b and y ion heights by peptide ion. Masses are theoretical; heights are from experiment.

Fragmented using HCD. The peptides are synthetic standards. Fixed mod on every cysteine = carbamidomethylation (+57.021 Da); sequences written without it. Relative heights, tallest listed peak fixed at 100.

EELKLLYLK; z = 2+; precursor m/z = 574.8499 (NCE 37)
147.113 : 100% <y1>
260.197 : 58% <y2>
259.092 : 50% <b2>
423.260 : 37% <y3>
649.428 : 37% <y5>
536.344 : 24% <y4>
777.523 : 23% <y6>
613.356 : 18% <b5>
726.440 : 16% <b6>
890.607 : 12% <y7>
372.177 : 10% <b3>
889.503 : 10% <b7>
445.807 : 6% <y7++>
389.265 : 5% <y6++>
500.271 : 4% <b4>
1019.650 : 2% <y8>
1002.587 : 1% <b8>

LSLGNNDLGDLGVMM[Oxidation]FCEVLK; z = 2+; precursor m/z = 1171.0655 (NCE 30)
1229.573 : 100% <y10>
1073.483 : 88% <y8>
795.407 : 57% <y6>
648.339 : 57% <y5>
1514.705 : 52% <y13>
942.442 : 49% <y7>
1342.657 : 34% <y11>
714.342 : 27% <b7>
147.113 : 26% <y1>
201.123 : 26% <b2>
260.197 : 25% <y2>
1172.551 : 23% <y9>
999.474 : 21% <b10>
488.308 : 21% <y4>
1457.684 : 20% <y12>
359.265 : 17% <y3>
1627.789 : 9% <y14>
599.315 : 9% <b6>
827.426 : 7% <b8>
485.272 : 7% <b5>
1112.558 : 7% <b11>

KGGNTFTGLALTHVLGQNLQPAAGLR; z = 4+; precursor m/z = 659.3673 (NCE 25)
584.352 : 100% <y6>
905.484 : 38% <b18++>
292.679 : 25% <y6++>
848.462 : 19% <b17++>
755.922 : 18% <b15++>
712.410 : 14% <y7>
962.026 : 12% <b19++>
641.686 : 11% <b19+++>
1026.055 : 6% <b20++>
699.380 : 6% <b14++>
603.992 : 6% <b18+++>
487.299 : 4% <y5>
474.251 : 3% <b10++>
416.262 : 3% <y4>
876.457 : 3% <b9>
649.846 : 3% <b13++>
784.433 : 3% <b16++>
947.495 : 3% <b10>
345.224 : 2% <y3>
175.119 : 2% <y1>
581.317 : 2% <b12++>
565.977 : 1% <b17+++>
438.732 : 1% <b9++>
504.284 : 1% <b15+++>
356.709 : 1% <y7++>
186.124 : 1% <b2>

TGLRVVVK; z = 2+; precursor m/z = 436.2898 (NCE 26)
725.467 : 100% <b7>
626.398 : 73% <b6>
147.113 : 61% <y1>
246.181 : 24% <y2>
313.703 : 11% <b6++>
527.330 : 10% <b5>
428.262 : 8% <b4>
385.766 : 5% <y7++>
770.525 : 5% <y7>
713.503 : 3% <y6>
159.076 : 3% <b2>
600.419 : 3% <y5>
363.237 : 3% <b7++>
264.169 : 2% <b5++>
345.250 : 2% <y3>
357.255 : 1% <y6++>
444.318 : 1% <y4>
272.160 : 1% <b3>

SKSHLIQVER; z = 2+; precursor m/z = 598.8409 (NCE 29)
491.277 : 100% <y8++>
981.548 : 98% <y8>
644.373 : 96% <y5>
757.457 : 72% <y6>
447.761 : 61% <y7++>
175.119 : 50% <y1>
894.516 : 45% <y7>
531.289 : 23% <y4>
216.134 : 22% <b2>
555.325 : 19% <y9++>

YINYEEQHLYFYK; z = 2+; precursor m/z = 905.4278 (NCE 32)
277.155 : 100% <b2>
310.176 : 99% <y2>
1256.595 : 89% <y9>
391.198 : 87% <b3>
620.308 : 81% <y4>
1533.701 : 72% <y11>
457.245 : 71% <y3>
1077.464 : 65% <b8>
870.451 : 62% <y6>
1127.552 : 57% <y8>
733.392 : 55% <y5>
147.113 : 50% <y1>
1190.548 : 42% <b9>
1419.658 : 41% <y10>
767.354 : 40% <y11++>
710.333 : 33% <y10++>
1353.611 : 19% <b10>
998.509 : 11% <y7>
554.261 : 11% <b4>

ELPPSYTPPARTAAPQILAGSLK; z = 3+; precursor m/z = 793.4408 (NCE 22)
1020.068 : 100% <y20++>
795.970 : 96% <y16++>
1068.594 : 89% <y21++>
846.494 : 57% <y17++>
243.134 : 44% <b2>
928.025 : 23% <y18++>
788.383 : 22% <b7>
463.787 : 17% <y9++>
926.567 : 16% <y9>
340.187 : 14% <b3>
971.541 : 12% <y19++>
687.335 : 12% <b6>
997.604 : 5% <y10>
437.239 : 4% <b4>
726.878 : 3% <b14++>
499.306 : 3% <y10++>
747.444 : 3% <y15++>
1452.748 : 3% <b14>

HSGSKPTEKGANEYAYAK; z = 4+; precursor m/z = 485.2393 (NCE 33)
481.237 : 100% <y13+++>
452.250 : 76% <y4>
615.314 : 69% <y5>
147.113 : 57% <y1>
225.098 : 51% <b2>
218.150 : 45% <y2>
540.775 : 42% <b11++>
381.213 : 41% <y3>
721.352 : 34% <y13++>
497.247 : 30% <b5>
662.318 : 28% <b13++>
369.152 : 25% <b4>
744.356 : 25% <y6>
672.825 : 23% <y12++>
779.368 : 19% <b15++>
600.964 : 14% <y17+++>
496.236 : 14% <b14+++>
986.458 : 13% <y9>
308.160 : 13% <y5++>
476.746 : 12% <b9++>
622.301 : 11% <y11++>
858.399 : 9% <y7>
597.797 : 9% <b12++>
557.780 : 8% <y10++>
415.203 : 7% <y11+++>
574.269 : 7% <b16+++>
297.653 : 7% <b6++>
743.850 : 7% <b14++>
465.222 : 5% <y8++>
249.127 : 5% <b5++>
282.120 : 4% <b3>

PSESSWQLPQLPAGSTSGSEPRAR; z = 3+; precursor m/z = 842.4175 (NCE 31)
805.916 : 100% <y16++>
862.458 : 32% <y17++>
636.818 : 22% <y13++>
926.487 : 20% <y18++>
1019.527 : 14% <y19++>
1214.596 : 12% <y23++>
1106.559 : 11% <y21++>
1063.043 : 10% <y20++>
499.310 : 8% <y4>
185.092 : 7% <b2>
915.421 : 7% <b8>
314.135 : 7% <b3>
1171.080 : 7% <y22++>
802.337 : 6% <b7>
401.167 : 6% <b4>
693.360 : 5% <y14++>
250.159 : 5% <y4++>
1272.629 : 5% <y13>
175.119 : 4% <y1>
488.199 : 4% <b5>
757.390 : 3% <y15++>
674.278 : 3% <b6>
552.773 : 2% <y11++>
960.486 : 1% <y9>
1104.539 : 1% <y11>
588.292 : 1% <y12++>
246.156 : 1% <y2>
524.263 : 1% <y10++>
480.746 : 1% <y9++>
1140.532 : 1% <b10>
1140.548 : 1% <b22++>
386.707 : 1% <y7++>
1253.616 : 1% <b11>
430.223 : 1% <y8++>

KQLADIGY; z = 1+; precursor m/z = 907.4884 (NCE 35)
556.309 : 100% <b5>
370.245 : 72% <b3>
669.393 : 57% <b6>
441.282 : 50% <b4>
257.161 : 31% <b2>
182.081 : 19% <y1>
239.103 : 15% <y2>

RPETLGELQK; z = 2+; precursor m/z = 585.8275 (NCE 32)
783.400 : 100% <b7>
896.484 : 57% <b8>
1024.542 : 38% <b9>
147.113 : 37% <y1>
275.171 : 16% <y2>
388.255 : 15% <y3>
654.357 : 13% <b6>
597.336 : 12% <b5>
392.203 : 10% <b7++>
254.161 : 7% <b2>
383.204 : 6% <b3>
1014.547 : 5% <y9>
448.745 : 5% <b8++>
574.320 : 4% <y5>
484.251 : 4% <b4>
788.451 : 3% <y7>
327.682 : 2% <b6++>
917.494 : 2% <y8>
517.298 : 2% <y4>
512.775 : 2% <b9++>
687.404 : 1% <y6>
507.777 : 1% <y9++>

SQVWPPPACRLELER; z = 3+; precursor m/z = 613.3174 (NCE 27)
669.353 : 100% <y11++>
762.393 : 41% <y12++>
216.098 : 28% <b2>
811.927 : 23% <y13++>
315.166 : 22% <b3>
620.827 : 8% <y10++>
501.246 : 8% <b4>
175.119 : 2% <y1>
572.301 : 1% <y9++>
417.246 : 1% <y3>
1023.472 : 1% <b9>

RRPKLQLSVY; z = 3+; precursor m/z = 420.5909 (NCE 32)
490.312 : 100% <b8++>
182.081 : 63% <y1>
539.846 : 35% <b9++>
390.254 : 21% <b6++>
446.796 : 19% <b7++>
281.150 : 5% <y2>
313.210 : 3% <b2>
410.262 : 3% <b3>
326.224 : 2% <b5++>
269.682 : 1% <b4++>
779.500 : 1% <b6>
157.108 : 1% <b2++>
651.441 : 1% <b5>

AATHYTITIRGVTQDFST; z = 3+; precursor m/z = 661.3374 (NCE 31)
814.923 : 100% <b15++>
120.066 : 32% <y1>
207.098 : 27% <y2>
693.380 : 21% <b13++>
888.457 : 16% <b16++>
381.188 : 15% <b4>
642.857 : 15% <b12++>
544.251 : 14% <b5>
757.410 : 10% <b14++>
645.299 : 7% <b6>
758.383 : 7% <b7>
931.973 : 4% <b17++>
593.322 : 4% <b11++>
564.812 : 4% <b10++>
143.081 : 3% <b2>
1284.706 : 2% <b12>
859.431 : 2% <b8>
244.129 : 1% <b3>
801.412 : 1% <y14++>
1385.754 : 1% <b13>
379.695 : 1% <b7++>
1628.839 : 1% <b15>
430.219 : 1% <b8++>
354.166 : 1% <y3>